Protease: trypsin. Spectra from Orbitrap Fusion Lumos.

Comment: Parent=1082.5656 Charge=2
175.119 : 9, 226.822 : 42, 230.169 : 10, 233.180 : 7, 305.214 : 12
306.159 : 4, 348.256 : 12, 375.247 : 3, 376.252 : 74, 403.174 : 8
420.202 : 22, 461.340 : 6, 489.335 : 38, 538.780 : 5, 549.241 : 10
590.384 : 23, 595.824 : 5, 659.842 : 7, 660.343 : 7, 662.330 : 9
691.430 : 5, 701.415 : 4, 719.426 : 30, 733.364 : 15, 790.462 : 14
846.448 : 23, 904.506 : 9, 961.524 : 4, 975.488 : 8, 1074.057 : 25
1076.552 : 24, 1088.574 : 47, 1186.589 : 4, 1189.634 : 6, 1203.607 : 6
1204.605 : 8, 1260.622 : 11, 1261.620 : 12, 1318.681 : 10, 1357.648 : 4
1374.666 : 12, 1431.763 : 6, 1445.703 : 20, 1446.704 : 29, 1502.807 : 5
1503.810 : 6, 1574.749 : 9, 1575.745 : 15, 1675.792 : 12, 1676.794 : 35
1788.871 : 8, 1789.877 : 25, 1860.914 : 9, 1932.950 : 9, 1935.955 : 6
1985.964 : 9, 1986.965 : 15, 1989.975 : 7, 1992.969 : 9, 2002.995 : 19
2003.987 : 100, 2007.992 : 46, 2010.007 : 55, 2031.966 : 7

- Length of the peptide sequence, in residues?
  The peptide has 17 residues.

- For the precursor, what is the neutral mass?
  Mass (neutral) 2163.117 Da, computed as (m/z − 1.00728) × 2.

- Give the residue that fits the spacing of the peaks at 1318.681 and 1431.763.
  Measured gap 113.082 versus residue mass 113.084: a match to leucine or isoleucine (L/I).

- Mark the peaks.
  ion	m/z
y1	175.12
cleaved tag	305.21
y2	306.16
a1	348.26
b1	376.25
y3-17	403.17
y3	420.20
a2	461.34
b2	489.34
y4	549.24
b3	590.38
y5	662.33
a4	691.43
b4-18	701.42
b4	719.43
y6	733.36
b5	790.46
y7	846.45
b6	904.51
b7	961.52
y8	975.49
prec-17^2	1074.06
b8	1076.55
y9	1088.57
b9	1189.63
y10	1203.61
y10 isotope	1204.61
y11	1260.62
y11 isotope	1261.62
b10	1318.68
y12-17	1357.65
y12	1374.67
b11	1431.76
y13	1445.70
y13 isotope	1446.70
b12	1502.81
b12 isotope	1503.81
y14	1574.75
y14 isotope	1575.75
y15	1675.79
y16	1788.87

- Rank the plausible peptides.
  (tmtpro)-ALTEANGDIELAIENMR, confident, 99%

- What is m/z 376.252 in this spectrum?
  Ion b1 is the peak at m/z 376.252: the first residue (A), charge 1+.

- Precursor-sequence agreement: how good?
  Using the theoretical m/z of 1082.5656, one obtains an error of 0.0 ppm.

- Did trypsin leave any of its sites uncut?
  Missed cleavages: none.

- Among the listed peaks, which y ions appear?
  y1, y2, y3, y4, y5, y6, y7, y8, y9, y10, y11, y12, y13, y14, y15 and y16.